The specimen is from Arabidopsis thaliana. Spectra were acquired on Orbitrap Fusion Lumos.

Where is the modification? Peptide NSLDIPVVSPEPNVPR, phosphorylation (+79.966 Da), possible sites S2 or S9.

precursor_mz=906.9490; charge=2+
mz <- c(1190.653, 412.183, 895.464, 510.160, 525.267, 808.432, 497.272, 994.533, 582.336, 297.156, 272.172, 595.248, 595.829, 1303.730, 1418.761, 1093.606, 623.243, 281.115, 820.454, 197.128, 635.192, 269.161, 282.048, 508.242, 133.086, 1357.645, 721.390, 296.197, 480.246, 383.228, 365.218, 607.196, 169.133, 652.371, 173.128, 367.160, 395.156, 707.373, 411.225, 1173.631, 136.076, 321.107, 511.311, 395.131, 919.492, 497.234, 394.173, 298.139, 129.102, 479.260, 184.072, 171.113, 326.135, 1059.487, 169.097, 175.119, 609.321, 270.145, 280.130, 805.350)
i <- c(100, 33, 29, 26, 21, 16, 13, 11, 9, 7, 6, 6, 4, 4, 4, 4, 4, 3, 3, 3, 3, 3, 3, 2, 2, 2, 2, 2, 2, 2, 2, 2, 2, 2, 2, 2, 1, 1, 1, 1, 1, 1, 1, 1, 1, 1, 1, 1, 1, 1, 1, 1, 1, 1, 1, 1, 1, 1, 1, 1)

Checked against b4 at 510.160, y8 at 895.464 and y11 at 1190.653: S2 fits, no fit for S9. It is on S2, making the peptide NS[Phospho]LDIPVVSPEPNVPR.

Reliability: firm
Peak annotations: 175.119 y1, 272.172 y2, 582.336 y5, 808.432 y7, 895.464 y8, 994.533 y9, 1093.606 y10, 1190.653 y11, 595.829 y11^2+, 1303.730 y12, 652.371 y12^2+, 1418.761 y13, 282.048 b2, 395.131 b3, 510.160 b4, 623.243 b5, 1173.631 y11-NH3, 184.072 b2-H3PO4, 297.156 b3-H3PO4, 412.183 b4-H3PO4, 525.267 b5-H3PO4, 721.390 b7-H3PO4, 820.454 b8-H3PO4, 595.248 a5, 169.133 internal PV-CO, 197.128 internal PV, 296.197 internal PVV, 383.228 internal PVVS, 609.321 internal PVVSPE